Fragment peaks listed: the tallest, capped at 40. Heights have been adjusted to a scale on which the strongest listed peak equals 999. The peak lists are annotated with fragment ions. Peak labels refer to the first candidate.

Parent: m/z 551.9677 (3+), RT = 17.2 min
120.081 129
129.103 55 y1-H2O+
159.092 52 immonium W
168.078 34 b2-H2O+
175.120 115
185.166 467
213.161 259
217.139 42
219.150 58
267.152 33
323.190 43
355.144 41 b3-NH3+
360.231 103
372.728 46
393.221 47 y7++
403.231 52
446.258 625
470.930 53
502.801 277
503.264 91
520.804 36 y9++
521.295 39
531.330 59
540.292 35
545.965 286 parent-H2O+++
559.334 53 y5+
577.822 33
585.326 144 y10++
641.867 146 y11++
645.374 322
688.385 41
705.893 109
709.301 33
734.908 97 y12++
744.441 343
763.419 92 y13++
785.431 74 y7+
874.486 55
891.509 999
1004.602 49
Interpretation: QGWLERVPEAANRK
P(correct): 99%
Chemical formula: C72H116N24O21; Mass error: +4.0 ppm; Measured neutral mass: 1652.881 Da
Probable co-eluting peptide: VIFVNKLDR, 2+, precursor 552.34. Ions: y1+ 175.120, b2+ 213.161, b3+ 360.231, y3+ 403.231, y4+ 531.330, y5+ 645.374, y6+ 744.441, y7+ 891.509

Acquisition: Organism of origin: Acididesulfobacillus acetoxydans. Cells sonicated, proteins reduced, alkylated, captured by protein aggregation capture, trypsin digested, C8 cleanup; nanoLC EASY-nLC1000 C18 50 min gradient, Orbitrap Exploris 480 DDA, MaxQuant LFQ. Sample details: strain: DSM 29876; material: cells; medium: anoxic basal medium with glycerol and yeast extract; time: mid-exponential phase; treatment: nitrate as electron acceptor (20 mM nitrate). Cleaved with trypsin. Mass spectrometer Orbitrap Exploris 480, fragmentation HCD.